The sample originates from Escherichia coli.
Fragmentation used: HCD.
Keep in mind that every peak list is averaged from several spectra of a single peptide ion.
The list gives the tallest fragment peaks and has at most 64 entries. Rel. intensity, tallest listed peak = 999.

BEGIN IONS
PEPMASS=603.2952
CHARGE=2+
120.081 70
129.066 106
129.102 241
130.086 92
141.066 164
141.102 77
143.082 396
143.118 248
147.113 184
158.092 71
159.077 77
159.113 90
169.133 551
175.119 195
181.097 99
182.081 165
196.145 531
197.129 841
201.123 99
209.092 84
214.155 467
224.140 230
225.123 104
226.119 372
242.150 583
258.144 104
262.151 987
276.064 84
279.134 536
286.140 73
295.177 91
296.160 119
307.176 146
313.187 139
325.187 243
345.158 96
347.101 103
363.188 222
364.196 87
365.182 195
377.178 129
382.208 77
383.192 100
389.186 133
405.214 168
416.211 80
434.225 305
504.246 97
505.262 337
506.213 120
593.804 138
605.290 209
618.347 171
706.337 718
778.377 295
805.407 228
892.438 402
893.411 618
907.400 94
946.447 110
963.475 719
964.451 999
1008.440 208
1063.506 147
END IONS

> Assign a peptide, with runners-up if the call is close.
- AAVADC(cam)LAATDK - 99%

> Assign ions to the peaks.
y1-H2O (129.102), y1-NH3 (130.086), b2 (143.082), y1 (147.113), a3 (214.155), b3-H2O (224.140), b3 (242.150), internal-VAD (286.140), b4-H2O (295.177), b4 (313.187), internal-C(cam)LA (345.158), internal-ADC(cam) (347.101), y3 (363.188), y3 M+1 (364.196), y4-H2O (416.211), y4 (434.225), y5 (505.262), y6 (618.347), y7 (778.377), y8 (893.411), y10 (1063.506)

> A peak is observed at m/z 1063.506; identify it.
What appears at m/z 1063.506 is y10, namely the last 10 residues (VADCLAATDK), charge 1+.

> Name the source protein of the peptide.
UDP-N-acetyl-D-mannosamine dehydrogenase (wecC, P27829), residues 305 to 316.

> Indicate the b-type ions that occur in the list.
b2, b3 and b4.

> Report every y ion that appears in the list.
y1, y3, y4, y5, y6, y7, y8 and y10.